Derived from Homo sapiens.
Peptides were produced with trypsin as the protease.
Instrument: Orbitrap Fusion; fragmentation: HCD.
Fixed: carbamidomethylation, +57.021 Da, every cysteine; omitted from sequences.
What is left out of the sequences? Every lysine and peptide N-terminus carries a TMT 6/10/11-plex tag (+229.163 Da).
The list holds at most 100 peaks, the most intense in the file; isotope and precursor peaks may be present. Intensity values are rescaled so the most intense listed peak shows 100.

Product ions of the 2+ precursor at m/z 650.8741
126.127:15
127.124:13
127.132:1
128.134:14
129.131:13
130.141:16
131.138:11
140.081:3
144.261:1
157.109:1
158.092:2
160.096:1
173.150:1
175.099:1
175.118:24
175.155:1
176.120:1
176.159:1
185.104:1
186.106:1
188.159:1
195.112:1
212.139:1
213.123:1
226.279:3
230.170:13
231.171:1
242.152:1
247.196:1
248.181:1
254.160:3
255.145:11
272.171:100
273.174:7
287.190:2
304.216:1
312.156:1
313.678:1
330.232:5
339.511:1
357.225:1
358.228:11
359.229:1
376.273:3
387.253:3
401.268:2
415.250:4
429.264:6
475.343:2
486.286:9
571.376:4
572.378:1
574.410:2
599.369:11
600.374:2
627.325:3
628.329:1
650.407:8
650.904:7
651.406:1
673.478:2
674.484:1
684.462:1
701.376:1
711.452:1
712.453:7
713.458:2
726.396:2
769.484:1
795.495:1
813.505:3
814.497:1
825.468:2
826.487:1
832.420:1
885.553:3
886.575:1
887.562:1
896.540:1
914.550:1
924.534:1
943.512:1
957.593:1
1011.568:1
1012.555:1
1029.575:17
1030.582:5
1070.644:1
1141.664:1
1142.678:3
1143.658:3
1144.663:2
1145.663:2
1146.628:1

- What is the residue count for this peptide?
  The peptide has 10 residues.

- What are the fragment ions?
  y1 +R	175.118
y2 +P	272.171
y9	943.512
b1 +Q	358.228
b2 +A	429.264
b3 +G	486.286
b4 +L	599.369
b5 +L	712.453
b6 +T	813.505
b7 +T	914.550
b8 +D	1029.575
y1-H2O	157.109
y1-NH3	158.092
y2-H2O	254.160
y2-NH3	255.145
b6-H2O	795.495
b7-H2O	896.540
b8-H2O	1011.568
b8-NH3	1012.555
a1	330.232
a2	401.268
a4	571.376
a5	684.462
int AGL	242.152
cleaved tag	230.170
reporter ion	126.127
reporter ion	127.124
reporter ion	127.132
reporter ion	128.134
reporter ion	129.131
reporter ion	130.141
reporter ion	131.138
y1 isotope	176.120
cleaved tag isotope	231.171
y2 isotope	273.174
b1 isotope	359.229
a4 isotope	572.378
b4 isotope	600.374
b5 isotope	713.458
b8 isotope	1030.582

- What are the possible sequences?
  QAGLLTTDPR, 99%

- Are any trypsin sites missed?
  Zero.

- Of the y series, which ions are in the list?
  y1, y2 and y9.

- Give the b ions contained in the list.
  b1, b2, b3, b4, b5, b6, b7 and b8.

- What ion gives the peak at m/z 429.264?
  At m/z 429.264: b2, corresponding to the first 2 residues (QA), charge 1+.